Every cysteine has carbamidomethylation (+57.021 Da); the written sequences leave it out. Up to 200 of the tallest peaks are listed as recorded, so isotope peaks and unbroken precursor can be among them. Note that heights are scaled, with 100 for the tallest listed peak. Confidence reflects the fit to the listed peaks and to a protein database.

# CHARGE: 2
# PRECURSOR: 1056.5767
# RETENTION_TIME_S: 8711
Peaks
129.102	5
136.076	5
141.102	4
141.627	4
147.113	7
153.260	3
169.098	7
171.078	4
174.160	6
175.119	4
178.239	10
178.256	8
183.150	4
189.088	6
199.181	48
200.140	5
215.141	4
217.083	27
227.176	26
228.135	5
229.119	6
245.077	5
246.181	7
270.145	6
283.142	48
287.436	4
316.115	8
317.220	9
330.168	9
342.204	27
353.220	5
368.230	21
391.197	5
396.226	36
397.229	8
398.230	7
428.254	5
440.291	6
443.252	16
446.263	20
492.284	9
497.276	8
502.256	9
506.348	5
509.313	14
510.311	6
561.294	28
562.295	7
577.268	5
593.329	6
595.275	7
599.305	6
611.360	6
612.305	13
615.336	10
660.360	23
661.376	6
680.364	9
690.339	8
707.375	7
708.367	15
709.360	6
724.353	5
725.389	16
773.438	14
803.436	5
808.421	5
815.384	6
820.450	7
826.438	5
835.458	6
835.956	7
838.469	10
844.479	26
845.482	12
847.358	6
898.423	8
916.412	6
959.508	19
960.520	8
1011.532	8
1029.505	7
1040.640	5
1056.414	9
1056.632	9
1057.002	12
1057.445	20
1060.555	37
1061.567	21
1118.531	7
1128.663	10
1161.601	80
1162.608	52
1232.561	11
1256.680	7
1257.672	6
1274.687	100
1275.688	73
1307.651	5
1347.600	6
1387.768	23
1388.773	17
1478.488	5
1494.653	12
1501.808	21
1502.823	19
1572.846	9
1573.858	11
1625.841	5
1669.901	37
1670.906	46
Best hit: LIDTPANILTTDALVDEAVK
Reliability: 99%
Runners-up: n/a
Modified residues: none | Theoretical neutral mass: 2111.1362 Da | Precursor error: +1.3 ppm | Intensity explained: 75% | Protein match: Leucine aminopeptidase 1 (lap-1, P34629) | Residues: 176-195 | Residues the ladder does not order: none
Fragment ions: y1-H2O (129.102), internal PA-CO (141.102), y1 (147.113), internal PA (169.098), internal DT-CO (189.088), a2 (199.181), internal NI-CO (200.140), internal LT (215.141), internal DT (217.083), b2 (227.176), internal NI (228.135), internal ID (229.119), internal DE (245.077), y2 (246.181), internal TPA (270.145), internal PAN (283.142), internal DEA (316.115), y3 (317.220), internal IDT (330.168), b3 (342.204), internal PANI (396.226), internal PANI isotope (397.229), y4-H2O (428.254), b4 (443.252), y4 (446.263), internal PANIL (509.313), internal PANIL isotope (510.311), y5 (561.294), y5 isotope (562.295), b6-H2O (593.329), y6 (660.360), b7-H2O (707.375), b7-NH3 (708.367), b7 (725.389), y7 (773.438), b8-H2O (820.450), y16^2+ (835.458), y16^2+ isotope (835.956), b8 (838.469), y8 (844.479), y8 isotope (845.482), y9 (959.508), y10 (1060.555), y10 isotope (1061.567), y11 (1161.601), y11 isotope (1162.608), y12-H2O (1256.680), y12-H2O isotope (1257.672), y12 (1274.687), y12 isotope (1275.688), y13 (1387.768), y13 isotope (1388.773), y14 (1501.808), y14 isotope (1502.823), y15 (1572.846), y15 isotope (1573.858), y16 (1669.901), y16 isotope (1670.906)

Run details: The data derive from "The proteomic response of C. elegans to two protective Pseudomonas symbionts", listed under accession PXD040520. The biological source of the sample is Caenorhabditis elegans. Experimental condition: material: whole body; genotype: wild type; treatment: Escherichia coli OP50 (control); time: 12 h post L4 (young adult); medium: peptone-free medium plates. Peptides were generated by digestion with trypsin. Instrument: Orbitrap Fusion Lumos; fragmentation: HCD.